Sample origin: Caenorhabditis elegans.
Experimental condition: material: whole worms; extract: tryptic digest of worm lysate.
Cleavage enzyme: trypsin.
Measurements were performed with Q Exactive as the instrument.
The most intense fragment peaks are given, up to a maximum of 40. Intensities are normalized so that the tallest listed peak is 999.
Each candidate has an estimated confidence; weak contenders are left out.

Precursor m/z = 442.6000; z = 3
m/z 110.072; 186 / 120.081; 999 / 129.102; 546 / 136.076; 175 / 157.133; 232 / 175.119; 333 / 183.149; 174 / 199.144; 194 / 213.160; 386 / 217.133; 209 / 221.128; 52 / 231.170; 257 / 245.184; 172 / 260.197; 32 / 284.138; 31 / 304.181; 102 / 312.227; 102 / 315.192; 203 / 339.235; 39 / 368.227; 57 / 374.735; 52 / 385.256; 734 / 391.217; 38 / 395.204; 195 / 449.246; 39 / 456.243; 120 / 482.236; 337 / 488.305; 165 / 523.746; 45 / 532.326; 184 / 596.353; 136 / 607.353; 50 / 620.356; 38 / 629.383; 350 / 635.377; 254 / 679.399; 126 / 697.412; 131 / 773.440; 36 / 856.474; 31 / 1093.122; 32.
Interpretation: KLPLTGSPFPLR (confidence 0.90)
Molecular formula: C63H104N16O15
Calculated monoisotopic mass: 1324.7867 Da
Error: -6.4 ppm
Matched intensity: 42%
Organism: Caenorhabditis elegans
Neutral mass: 1324.778 Da
Order taken from the database: K1-P3, L4-T5, G6-S7, P10-L11
What each peak is: {"immonium F": 120.081, "y1": 175.119, "y5++": 315.192, "b3": 339.235, "y3-NH3": 368.227, "y3": 385.256, "PLTGS internal": 456.243, "y4": 532.326, "y5": 629.383, "b7": 697.412, "y7": 773.440, "y8-H2O": 856.474}